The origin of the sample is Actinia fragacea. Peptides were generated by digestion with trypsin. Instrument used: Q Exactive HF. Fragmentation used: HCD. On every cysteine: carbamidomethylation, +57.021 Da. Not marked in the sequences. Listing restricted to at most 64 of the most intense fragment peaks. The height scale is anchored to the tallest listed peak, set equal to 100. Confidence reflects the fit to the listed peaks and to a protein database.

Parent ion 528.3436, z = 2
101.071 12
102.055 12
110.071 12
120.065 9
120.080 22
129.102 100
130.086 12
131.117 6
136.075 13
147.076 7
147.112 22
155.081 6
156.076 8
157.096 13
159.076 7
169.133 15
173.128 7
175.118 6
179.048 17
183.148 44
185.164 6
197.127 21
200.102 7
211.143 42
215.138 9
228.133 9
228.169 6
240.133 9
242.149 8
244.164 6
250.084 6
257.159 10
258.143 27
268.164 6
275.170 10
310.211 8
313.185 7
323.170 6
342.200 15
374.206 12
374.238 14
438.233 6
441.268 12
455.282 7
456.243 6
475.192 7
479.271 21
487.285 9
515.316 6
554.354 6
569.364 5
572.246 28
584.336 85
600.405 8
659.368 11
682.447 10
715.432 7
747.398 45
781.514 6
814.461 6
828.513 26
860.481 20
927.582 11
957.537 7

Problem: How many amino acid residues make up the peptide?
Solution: The peptide is 9 residues long.

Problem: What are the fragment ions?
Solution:
101.07,immonium Q
129.10,y1-H2O
130.09,y1-NH3
147.11,y1
211.14,b2-NH3
228.17,b2
244.16,y4++
257.16,y2-H2O
258.14,y2-NH3
275.17,y2
342.20,int. LDL
374.24,y3
441.27,int. VLDL
455.28,int. LDLI
569.36,b5
600.41,y5
682.45,b6
715.43,y6
781.51,b7
828.51,y7
927.58,y8

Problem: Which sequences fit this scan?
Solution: KVLDLIVQK
Chance of being right: 99%

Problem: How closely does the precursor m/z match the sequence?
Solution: We calculate m/z 528.3448, so the error is -2.3 ppm.

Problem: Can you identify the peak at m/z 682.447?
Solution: What appears at m/z 682.447 is b6, namely the first 6 residues (KVLDLI), charge 1+.

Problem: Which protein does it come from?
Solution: Heat shock 70 kDa protein 4-like isoform X1 (LOC116299018, A0A6P8I4K5, Actinia tenebrosa), residues 713 to 721.

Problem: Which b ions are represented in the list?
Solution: b2, b5, b6 and b7.